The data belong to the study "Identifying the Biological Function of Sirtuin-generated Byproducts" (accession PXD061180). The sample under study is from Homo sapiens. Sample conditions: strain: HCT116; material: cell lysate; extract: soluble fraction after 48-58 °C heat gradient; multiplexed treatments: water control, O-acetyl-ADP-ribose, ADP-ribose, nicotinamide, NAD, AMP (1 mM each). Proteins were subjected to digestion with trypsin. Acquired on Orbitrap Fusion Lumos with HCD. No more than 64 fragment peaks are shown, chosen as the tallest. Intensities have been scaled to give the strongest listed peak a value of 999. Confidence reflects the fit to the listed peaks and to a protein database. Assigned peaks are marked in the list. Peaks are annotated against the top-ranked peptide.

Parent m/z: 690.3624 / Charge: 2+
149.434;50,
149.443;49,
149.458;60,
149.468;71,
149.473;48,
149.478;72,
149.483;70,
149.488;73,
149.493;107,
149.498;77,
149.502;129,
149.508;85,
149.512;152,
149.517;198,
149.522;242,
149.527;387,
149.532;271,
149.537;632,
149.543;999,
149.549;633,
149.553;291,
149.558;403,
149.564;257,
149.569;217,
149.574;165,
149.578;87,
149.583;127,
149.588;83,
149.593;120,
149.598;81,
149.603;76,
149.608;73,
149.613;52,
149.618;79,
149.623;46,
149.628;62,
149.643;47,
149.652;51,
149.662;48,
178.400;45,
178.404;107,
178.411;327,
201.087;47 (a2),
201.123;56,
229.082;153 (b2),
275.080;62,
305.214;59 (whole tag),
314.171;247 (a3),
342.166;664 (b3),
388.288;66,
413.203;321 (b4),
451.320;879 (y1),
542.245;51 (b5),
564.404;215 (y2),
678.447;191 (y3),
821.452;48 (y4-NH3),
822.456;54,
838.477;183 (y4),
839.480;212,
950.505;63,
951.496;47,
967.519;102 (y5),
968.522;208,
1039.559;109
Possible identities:
#1 [+42.0106]-ADLAEC[+57.0215]NIK[+304.2071] (confident)
Chemical formula: C52[13C]7H99N13[15N]2O20S
Theoretical neutral mass: 1378.7087 Da
Mass error: +1.1 ppm
Intensity explained: 28%
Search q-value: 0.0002